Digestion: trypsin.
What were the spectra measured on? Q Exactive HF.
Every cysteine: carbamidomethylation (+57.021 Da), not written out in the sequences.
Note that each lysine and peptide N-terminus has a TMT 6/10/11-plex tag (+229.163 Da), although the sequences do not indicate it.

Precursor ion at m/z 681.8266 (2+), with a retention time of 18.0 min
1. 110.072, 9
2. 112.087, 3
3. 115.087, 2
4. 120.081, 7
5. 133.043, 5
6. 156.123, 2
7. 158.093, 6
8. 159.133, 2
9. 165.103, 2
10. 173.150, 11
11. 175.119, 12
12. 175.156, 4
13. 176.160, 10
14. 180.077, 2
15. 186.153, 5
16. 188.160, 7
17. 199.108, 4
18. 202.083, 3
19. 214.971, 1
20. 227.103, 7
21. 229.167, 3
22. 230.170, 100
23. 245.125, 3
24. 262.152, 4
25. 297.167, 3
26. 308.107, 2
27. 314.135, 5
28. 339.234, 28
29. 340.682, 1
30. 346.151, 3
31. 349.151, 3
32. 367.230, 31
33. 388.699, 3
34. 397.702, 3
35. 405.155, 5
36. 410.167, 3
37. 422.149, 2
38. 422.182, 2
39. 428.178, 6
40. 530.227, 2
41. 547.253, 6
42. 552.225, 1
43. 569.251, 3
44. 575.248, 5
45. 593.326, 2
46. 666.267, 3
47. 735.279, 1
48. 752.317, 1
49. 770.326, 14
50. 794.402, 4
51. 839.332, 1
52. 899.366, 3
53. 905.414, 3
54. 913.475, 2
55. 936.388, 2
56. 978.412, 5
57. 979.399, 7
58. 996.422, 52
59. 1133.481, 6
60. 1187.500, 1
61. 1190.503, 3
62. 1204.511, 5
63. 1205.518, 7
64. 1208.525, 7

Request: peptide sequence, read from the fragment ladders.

With m/z 681.8266 and charge 2+, the precursor has a neutral mass of 1361.639 Da.

y series, reading in from the C-terminus, initial value water plus a proton (19.018):
y1 175.119: +156.101 = R
y2 262.152: +87.033 = S
y3 422.182: +160.030 = C(+57.02)
y4 569.251: +147.069 = F
y6 770.326: +201.075 = maybe N + S; order not shown
y7 899.366: +129.040 = E
y8 996.422: +97.056 = P
Subtracting the last y ion from MH+: 366.22 = H with the terminal +229.16

Beginning at a proton (1.007), read the b ions from the N-terminus:
b1 367.230: +366.223 = H with the terminal +229.16
b3 593.326: +226.096 = maybe E + P; order not shown
b5 794.402: +201.076 = maybe N + S; order not shown

Partial sequence: HPE{201.076}FCSR.

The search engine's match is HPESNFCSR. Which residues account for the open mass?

201.076: SN, 201.075 by calculation
The whole peptide comes to 1361.635 Da, against 1361.639 measured.

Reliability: firm
Assignments: y1+ (175.12); y2+ (262.15); y3+ (422.18); y4+ (569.25); y6+ (770.33); y7+ (899.37); y8+ (996.42); b1+ (367.23); b3+ (593.33); b4++ (340.68); b5+ (794.40); b5++ (397.70); y1-NH3+ (158.09); y2-NH3+ (245.13); y3-NH3+ (405.16); y4-NH3+ (552.23); y5-NH3+ (666.27); y6-H2O+ (752.32); y8-H2O+ (978.41); y8-NH3+ (979.40); b5-H2O++ (388.70); a1+ (339.23); int PE-CO (199.11); int SN (202.08); int PE (227.10); int FC (308.11); int PES (314.14); int SNF (349.15); int NFC (422.15); int PESN (428.18); int PESNF (575.25); int PESNFC (735.28); imm(H) (110.07); imm(R-NH3) (112.09); imm(F) (120.08); imm(C(cam)) (133.04); cleaved tag (230.17)